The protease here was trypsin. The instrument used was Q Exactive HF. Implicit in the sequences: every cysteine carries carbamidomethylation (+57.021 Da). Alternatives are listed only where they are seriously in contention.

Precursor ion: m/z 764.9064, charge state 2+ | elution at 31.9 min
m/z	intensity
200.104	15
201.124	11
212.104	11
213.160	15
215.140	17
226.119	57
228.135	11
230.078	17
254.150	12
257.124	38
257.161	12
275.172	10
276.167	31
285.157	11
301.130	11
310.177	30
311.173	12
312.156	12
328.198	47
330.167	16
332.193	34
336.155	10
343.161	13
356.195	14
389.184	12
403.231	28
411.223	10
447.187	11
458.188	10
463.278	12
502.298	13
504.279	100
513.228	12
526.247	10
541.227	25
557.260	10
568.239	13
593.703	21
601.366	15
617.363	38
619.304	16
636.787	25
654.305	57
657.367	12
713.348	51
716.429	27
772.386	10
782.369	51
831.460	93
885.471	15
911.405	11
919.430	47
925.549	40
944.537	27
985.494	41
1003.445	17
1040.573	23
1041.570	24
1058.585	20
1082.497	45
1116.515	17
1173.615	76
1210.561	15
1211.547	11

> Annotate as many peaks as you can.
- 200.104: b3
- 228.135: internal-AGV
- 257.124: b4
- 257.161: y2-18
- 275.172: y2
- 285.157: internal-GAGV
- 328.198: a5
- 332.193: y3
- 343.161: internal-DNI
- 356.195: b5
- 403.231: y4
- 458.188: internal-DNID
- 504.279: y5
- 568.239: b7-17
- 617.363: y6
- 716.429: y7
- 831.460: y8
- 944.537: y9
- 1040.573: y10-18
- 1041.570: y10-17
- 1058.585: y10
- 1173.615: y11

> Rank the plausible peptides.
{"AGAGVDNIDVITAGQK": "99%"}

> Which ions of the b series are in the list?
b3, b4 and b5.

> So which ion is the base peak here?
Identity of m/z 504.279: y5 - the last 5 residues (TAGQK), charge 1+.

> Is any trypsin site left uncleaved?
Missed sites: 0.

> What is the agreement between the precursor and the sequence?
The deviation from the calculated m/z of 764.9019 is +5.9 ppm.